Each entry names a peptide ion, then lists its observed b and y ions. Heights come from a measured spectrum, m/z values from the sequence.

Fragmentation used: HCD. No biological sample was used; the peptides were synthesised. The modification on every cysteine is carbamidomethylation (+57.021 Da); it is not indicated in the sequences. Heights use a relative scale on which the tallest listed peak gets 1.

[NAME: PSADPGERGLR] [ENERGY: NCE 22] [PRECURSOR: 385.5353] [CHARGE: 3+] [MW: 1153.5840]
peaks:
[175.12:0.01] = y1
[185.09:0.03] = b2
[251.17:0.01] = y4++
[256.13:0.01] = b3
[344.20:0.01] = y6++
[345.22:0.01] = y3
[371.16:0.22] = b4
[392.72:1.00] = y7++
[450.24:0.01] = y8++
[485.76:0.07] = y9++
[490.74:0.01] = b10++
[501.33:0.01] = y4
[529.27:0.24] = y10++

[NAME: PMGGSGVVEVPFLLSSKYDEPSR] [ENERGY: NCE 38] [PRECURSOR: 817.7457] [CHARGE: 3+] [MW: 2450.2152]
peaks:
[175.12:0.22] = y1
[229.10:0.20] = b2
[262.15:0.04] = y2
[286.12:0.21] = b3
[343.14:0.10] = b4
[359.20:0.77] = y3
[430.18:0.08] = b5
[487.20:0.15] = b6
[488.25:1.00] = y4
[491.24:0.04] = y8++
[534.75:0.10] = y9++
[586.27:0.54] = b7
[591.29:0.07] = y10++
[603.27:0.18] = y5
[647.84:0.07] = y11++
[685.33:0.23] = b8
[721.37:0.07] = y12++
[766.34:0.43] = y6
[769.90:0.29] = y13++
[814.38:0.38] = b9
[894.43:0.21] = y7
[913.44:0.30] = b10
[981.46:0.32] = y8
[1068.50:0.74] = y9
[1157.57:0.07] = b12
[1181.58:0.52] = y10
[1294.66:0.22] = y11
[1441.73:0.13] = y12
[1538.78:0.91] = y13
[1637.85:0.09] = y14
[1766.90:0.07] = y15
[1865.96:0.03] = y16

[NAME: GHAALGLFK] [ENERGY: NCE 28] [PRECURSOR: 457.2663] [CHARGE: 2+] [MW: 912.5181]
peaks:
[147.11:0.61] = y1
[195.09:0.97] = b2
[266.12:0.32] = b3
[294.18:0.30] = y2
[337.16:0.07] = b4
[428.76:0.22] = y8++
[450.25:0.09] = b5
[464.29:0.07] = y4
[507.27:0.16] = b6
[577.37:0.11] = y5
[620.35:0.25] = b7
[648.41:0.29] = y6
[719.45:1.00] = y7

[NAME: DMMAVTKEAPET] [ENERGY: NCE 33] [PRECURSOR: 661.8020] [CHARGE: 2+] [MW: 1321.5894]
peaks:
[120.07:0.17] = y1
[247.07:1.00] = b2
[249.11:0.04] = y2
[346.16:0.74] = y3
[378.12:0.64] = b3
[389.19:0.01] = b7++
[417.20:0.16] = y4
[449.15:0.46] = b4
[546.24:0.02] = y5
[548.22:0.10] = b5
[649.27:0.06] = b6
[674.34:0.15] = y6
[775.38:0.39] = y7
[777.36:0.01] = b7
[874.45:0.23] = y8
[906.41:0.13] = b8
[945.49:0.23] = y9
[977.44:0.21] = b9
[1076.53:0.06] = y10
[1203.54:0.01] = b11

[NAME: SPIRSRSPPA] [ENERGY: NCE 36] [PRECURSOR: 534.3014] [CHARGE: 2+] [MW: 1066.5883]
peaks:
[185.09:0.33] = b2
[187.11:0.49] = y2
[284.16:1.00] = y3
[349.21:0.31] = b6++
[371.19:0.07] = y4
[392.72:0.22] = b7++
[442.26:0.06] = y8++
[454.28:0.09] = b4
[489.78:0.12] = b9++
[490.79:0.11] = y9++
[614.33:0.33] = y6
[697.41:0.11] = b6